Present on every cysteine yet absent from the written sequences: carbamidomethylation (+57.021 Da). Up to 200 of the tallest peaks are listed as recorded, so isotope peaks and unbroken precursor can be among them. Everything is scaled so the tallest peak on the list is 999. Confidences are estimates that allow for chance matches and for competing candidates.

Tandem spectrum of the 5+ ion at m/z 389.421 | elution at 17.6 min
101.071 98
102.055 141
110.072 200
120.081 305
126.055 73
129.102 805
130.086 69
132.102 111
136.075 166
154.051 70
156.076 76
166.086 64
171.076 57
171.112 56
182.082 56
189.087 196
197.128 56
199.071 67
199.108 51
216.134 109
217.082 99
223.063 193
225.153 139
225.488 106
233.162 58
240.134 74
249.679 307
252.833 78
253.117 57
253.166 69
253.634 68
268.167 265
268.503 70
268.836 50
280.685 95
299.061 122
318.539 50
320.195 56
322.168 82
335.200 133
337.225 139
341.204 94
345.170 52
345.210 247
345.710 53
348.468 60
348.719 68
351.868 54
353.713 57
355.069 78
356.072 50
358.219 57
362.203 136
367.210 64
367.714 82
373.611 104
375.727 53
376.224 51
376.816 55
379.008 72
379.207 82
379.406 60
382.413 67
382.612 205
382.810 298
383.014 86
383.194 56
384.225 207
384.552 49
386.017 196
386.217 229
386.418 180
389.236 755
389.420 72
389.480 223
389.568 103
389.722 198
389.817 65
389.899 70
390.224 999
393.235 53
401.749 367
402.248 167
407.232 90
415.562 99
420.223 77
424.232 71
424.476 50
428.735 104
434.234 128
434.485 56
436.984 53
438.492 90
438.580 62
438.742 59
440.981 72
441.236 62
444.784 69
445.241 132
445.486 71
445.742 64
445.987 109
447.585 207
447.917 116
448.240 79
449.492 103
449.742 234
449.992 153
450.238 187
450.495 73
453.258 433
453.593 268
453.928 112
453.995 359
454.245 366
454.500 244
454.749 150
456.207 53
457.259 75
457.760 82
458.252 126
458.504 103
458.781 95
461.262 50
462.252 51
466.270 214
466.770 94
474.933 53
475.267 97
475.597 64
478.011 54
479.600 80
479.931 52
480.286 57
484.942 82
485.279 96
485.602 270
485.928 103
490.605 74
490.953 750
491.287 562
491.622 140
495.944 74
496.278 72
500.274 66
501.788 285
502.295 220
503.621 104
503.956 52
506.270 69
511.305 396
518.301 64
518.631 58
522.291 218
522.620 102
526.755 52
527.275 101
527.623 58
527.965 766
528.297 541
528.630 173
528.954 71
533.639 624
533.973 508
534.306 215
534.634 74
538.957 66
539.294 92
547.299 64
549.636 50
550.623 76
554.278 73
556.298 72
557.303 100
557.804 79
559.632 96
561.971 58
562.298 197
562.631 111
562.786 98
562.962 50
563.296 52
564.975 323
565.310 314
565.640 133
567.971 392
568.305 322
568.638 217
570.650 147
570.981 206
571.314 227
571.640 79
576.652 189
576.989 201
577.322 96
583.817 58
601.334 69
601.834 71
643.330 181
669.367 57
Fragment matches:
132.102 y1 +L
337.225 y5(2+)
225.153 y5(3+)
401.749 y6(2+) +E
268.167 y6(3+)
466.270 y7(2+) +E
501.788 y8(2+) +A
601.334 y10(2+) +AQ
453.258 y11(3+) +R
490.953 y12(3+) +I
533.639 y13(3+) +Q
576.652 y14(3+) +E
216.134 b2 +KS
407.232 b7(2+)
570.981 b14(3+)
393.235 y6-NH3(2+)
457.259 y7-H2O(2+)
457.760 y7-NH3(2+)
557.303 y9-NH3(2+)
199.108 b2-NH3
456.207 b4-NH3
462.252 b8-H2O(2+)
562.298 b10-H2O(2+)
562.786 b10-NH3(2+)
386.017 precursor-NH3(5+)
389.420 precursor(5+)
101.071 imm. Q
102.055 imm. E
225.488 y5(3+)+i
268.503 y6(3+)+i
268.836 y6(3+)+2i
386.217 precursor-NH3(5+)+i
386.418 precursor-NH3(5+)+2i
402.248 y6(2+)+i
453.593 y11(3+)+i
453.928 y11(3+)+2i
466.770 y7(2+)+i
491.287 y12(3+)+i
491.622 y12(3+)+2i
533.973 y13(3+)+i
534.306 y13(3+)+2i
557.804 y9-NH3(2+)+i
571.314 b14(3+)+i
576.989 y14(3+)+i
577.322 y14(3+)+2i
601.834 y10(2+)+i
Possible sequences:
1. KSEQIRAQAEERRKTL [high, 99%]
PTMs: none; Formula: C80H143N29O27; Precursor neutral mass: 1942.069 Da

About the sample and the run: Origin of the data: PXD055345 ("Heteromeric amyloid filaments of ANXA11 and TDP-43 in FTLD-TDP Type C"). This one is from Homo sapiens. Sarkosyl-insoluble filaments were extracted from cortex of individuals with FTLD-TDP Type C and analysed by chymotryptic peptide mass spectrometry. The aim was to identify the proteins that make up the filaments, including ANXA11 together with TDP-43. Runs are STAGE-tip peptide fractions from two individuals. Digestion protease: chymotrypsin. The measurements used Q Exactive Plus as the mass spectrometer and HCD for fragmentation.